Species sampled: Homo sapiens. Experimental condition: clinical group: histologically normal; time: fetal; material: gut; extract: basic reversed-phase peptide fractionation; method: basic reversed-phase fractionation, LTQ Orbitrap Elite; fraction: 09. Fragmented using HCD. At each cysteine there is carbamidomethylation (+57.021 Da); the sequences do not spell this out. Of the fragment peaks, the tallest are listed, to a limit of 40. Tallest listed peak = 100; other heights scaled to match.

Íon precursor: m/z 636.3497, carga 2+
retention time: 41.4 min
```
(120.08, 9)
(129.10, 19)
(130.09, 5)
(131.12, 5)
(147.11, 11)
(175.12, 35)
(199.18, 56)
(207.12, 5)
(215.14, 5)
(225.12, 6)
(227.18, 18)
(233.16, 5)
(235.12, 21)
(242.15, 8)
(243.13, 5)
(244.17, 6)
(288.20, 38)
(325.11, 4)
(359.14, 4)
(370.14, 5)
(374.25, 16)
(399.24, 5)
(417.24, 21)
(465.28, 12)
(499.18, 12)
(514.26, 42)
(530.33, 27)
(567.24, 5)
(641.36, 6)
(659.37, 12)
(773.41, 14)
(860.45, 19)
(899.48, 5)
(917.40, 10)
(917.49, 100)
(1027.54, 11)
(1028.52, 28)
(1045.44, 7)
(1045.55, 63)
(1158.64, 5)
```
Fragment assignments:
mz,ion
175.12,y1 +R
288.20,y2 +I
417.24,y3 +E
530.33,y4 +I
659.37,y5 +E
773.41,y6 +N
860.45,y7 +S
227.18,b2 +LL
399.24,y3-H2O
641.36,y5-H2O
514.26,y9-H2O^2
199.18,a2
215.14,int. EI-CO
225.12,int. EI-H2O
242.15,int. LQ
243.13,int. EI
Leading candidate: LLQGSNEIEIR
Est. probability: 99%
Modified residues: none; Chemical formula: C54H94N16O19; Calculated monoisotopic mass: 1270.6881 Da; Share of listed intensity explained: 46%